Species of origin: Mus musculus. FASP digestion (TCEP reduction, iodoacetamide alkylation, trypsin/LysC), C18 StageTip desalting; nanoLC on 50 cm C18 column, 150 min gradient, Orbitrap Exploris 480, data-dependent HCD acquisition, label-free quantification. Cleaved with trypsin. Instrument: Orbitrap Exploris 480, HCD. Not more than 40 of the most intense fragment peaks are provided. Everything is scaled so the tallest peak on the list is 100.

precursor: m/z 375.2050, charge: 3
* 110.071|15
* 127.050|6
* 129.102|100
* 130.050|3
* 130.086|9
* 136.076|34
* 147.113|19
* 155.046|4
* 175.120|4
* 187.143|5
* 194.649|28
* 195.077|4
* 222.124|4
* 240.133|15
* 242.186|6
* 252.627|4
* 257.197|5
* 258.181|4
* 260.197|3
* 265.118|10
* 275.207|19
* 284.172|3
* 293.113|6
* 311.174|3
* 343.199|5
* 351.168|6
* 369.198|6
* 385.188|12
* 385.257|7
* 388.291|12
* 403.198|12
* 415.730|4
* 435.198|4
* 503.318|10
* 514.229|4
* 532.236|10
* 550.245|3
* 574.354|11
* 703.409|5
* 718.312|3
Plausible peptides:
1) EKYEADLKK (99%)
Modified residues: none; Bond coverage: 5 of 8; Protein's organism: Mus musculus; Observed mass: 1122.593 Da
Explained peaks: 129.102 y1-18 | 130.086 y1-17 | 136.076 immonium Y | 147.113 y1 | 194.649 y3^2+ | 240.133 b2-18 | 242.186 int LK | 257.197 y2-18 | 258.181 y2-17 | 265.118 int YE-28 | 275.207 y2 | 293.113 int YE | 343.199 y6-18^2+ | 369.198 precursor-18^3+ | 388.291 y3 | 403.198 b3-18 | 503.318 y4 | 532.236 b4-18 | 550.245 b4 | 574.354 y5